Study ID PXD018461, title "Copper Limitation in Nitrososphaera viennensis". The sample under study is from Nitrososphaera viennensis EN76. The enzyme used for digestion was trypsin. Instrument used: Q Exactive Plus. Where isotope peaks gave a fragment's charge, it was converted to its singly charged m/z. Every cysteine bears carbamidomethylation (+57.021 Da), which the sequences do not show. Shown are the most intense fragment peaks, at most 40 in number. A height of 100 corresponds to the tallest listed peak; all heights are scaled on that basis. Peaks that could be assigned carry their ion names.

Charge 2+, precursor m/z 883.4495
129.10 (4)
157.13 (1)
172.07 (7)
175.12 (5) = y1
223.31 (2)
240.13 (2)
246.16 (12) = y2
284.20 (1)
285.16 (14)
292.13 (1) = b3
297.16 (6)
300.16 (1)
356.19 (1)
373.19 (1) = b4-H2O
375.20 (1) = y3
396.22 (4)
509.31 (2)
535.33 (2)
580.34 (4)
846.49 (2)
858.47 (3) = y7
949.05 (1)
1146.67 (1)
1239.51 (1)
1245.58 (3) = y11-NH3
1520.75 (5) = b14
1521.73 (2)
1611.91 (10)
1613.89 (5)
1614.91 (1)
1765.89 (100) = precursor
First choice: GFSVITMGDVVREEAR
Match probability: 90%
Lower-ranked matches: n/a
Elemental formula: C75H124N22O25S
Share of listed intensity explained: 63%
Protein's organism: Nitrososphaera viennensis
Order taken from the database: G1-S3, V4-D9, V10-E13